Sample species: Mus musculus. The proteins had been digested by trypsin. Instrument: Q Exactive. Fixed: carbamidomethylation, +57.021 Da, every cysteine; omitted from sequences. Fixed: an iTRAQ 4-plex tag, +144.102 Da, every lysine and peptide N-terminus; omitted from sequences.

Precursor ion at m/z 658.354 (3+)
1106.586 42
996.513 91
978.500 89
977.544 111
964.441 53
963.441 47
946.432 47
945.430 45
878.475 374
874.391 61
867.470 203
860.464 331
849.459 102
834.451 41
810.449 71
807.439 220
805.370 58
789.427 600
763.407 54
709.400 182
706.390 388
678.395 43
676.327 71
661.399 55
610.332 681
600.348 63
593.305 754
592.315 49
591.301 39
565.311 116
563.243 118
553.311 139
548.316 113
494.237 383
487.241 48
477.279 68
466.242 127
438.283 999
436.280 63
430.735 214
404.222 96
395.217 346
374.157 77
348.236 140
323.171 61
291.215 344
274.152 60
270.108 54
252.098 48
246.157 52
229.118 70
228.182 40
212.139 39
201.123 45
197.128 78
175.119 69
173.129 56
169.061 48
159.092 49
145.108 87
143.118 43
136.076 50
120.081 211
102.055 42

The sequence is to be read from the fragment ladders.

Precursor (3+) at m/z 658.354: neutral mass 1972.040 Da.

From a start of water plus a proton (19.018), the y ions read from the C-terminal end:
y1 291.215: +272.197 = K(+144.10)
y2 438.283: +147.068 = F
y3 553.311: +115.028 = D
y4 610.332: +57.021 = G
y5 709.400: +99.068 = V
y6 810.449: +101.049 = T
y7 867.470: +57.021 = G
y8 996.513: +129.043 = E
From the final y ion to the full peptide (MH+): 976.53 = a gap, not read here

From the N-terminus, the b series, with one proton (1.007) as its origin:
b1 274.152: +273.145 = E with the terminal +144.10
b3 494.237: +220.085 = a gap that fits G + Y (order open)
b4 593.305: +99.068 = V
b5 706.390: +113.085 = L/I
b6 807.439: +101.049 = T
b7 878.475: +71.036 = A
b8 977.544: +99.069 = V
b9 1106.586: +129.042 = E

Together the steps give E[gap 220.085]VLTAVEGTVGDFK, with each open stretch written as its mass. L is written for L/I.

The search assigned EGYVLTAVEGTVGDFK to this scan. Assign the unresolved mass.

220.085 = GY (calculated 220.085)
Total: 1972.040 Da calculated, 1972.040 Da from the precursor.

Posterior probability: 99%
Ion assignments: 102.055: Imm-E, 120.081: Imm-F, 136.076: Imm-Y, 145.108: cleaved tag, 173.129: int. TV-CO, 201.123: int. TV, 229.118: int. VE, 246.157: a(1), 274.152: b(1), 291.215: y(1), 438.283: y(2), 466.242: a(3), 494.237: b(3), 553.311: y(3), 565.311: a(4), 593.305: b(4), 610.332: y(4), 678.395: a(5), 706.390: b(5), 709.400: y(5), 789.427: b(6)-H2O, 807.439: b(6), 810.449: y(6), 849.459: y(7)-H2O, 860.464: b(7)-H2O, 867.470: y(7), 878.475: b(7), 977.544: b(8), 978.500: y(8)-H2O, 996.513: y(8), 1106.586: b(9)